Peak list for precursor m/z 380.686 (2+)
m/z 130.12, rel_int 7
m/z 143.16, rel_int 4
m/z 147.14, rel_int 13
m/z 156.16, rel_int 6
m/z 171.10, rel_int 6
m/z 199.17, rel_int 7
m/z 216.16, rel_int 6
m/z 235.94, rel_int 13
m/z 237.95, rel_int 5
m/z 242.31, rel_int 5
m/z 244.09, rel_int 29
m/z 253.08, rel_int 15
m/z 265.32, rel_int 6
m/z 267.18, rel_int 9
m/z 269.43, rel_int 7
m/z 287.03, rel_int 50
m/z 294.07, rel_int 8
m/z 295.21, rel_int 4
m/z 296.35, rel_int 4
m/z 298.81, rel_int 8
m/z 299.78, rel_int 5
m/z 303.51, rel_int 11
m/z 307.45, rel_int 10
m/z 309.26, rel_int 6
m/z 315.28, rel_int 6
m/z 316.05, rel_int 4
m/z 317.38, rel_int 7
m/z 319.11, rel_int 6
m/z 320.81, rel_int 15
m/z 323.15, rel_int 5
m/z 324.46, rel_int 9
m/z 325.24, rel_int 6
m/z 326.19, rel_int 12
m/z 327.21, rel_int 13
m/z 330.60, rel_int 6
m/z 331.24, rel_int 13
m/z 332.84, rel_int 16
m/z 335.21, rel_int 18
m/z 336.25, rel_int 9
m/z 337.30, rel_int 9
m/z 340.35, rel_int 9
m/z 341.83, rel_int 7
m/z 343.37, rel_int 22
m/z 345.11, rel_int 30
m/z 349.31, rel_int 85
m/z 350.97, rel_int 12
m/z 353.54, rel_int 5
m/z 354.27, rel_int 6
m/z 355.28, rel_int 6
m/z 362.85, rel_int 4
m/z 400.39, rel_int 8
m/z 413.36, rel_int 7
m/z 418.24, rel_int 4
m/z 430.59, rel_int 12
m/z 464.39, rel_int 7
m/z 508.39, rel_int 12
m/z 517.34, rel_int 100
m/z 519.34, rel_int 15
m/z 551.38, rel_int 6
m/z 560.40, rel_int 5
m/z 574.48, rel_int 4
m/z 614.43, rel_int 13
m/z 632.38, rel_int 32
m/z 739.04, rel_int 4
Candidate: [+57.0215]-ADSSPVK
ID confidence: likely
Competing matches: -
Precursor neutral mass: 759.357 Da
Labelled peaks: y5 (517.34) | y6 (632.38) | b2 (244.09) | y3 (343.37) | b3 (331.24) | b6 (614.43) | y1 (147.14) | y3-NH3 (326.19) | y4 (430.59) | y1-NH3 (130.12) | y4-NH3 (413.36) | a2 (216.16) | b4 (418.24)

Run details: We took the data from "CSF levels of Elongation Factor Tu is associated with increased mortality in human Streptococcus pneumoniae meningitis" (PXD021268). The sample comes from Homo sapiens. Sample details: material: cerebrospinal fluid; clinical group: pneumococcal meningitis; time: hospital admission, before antibiotics. The digestion used trypsin. The spectra come from LTQ Orbitrap, and fragmentation was by CID. Low-resolution MS/MS; allow 0.5 m/z on fragment masses.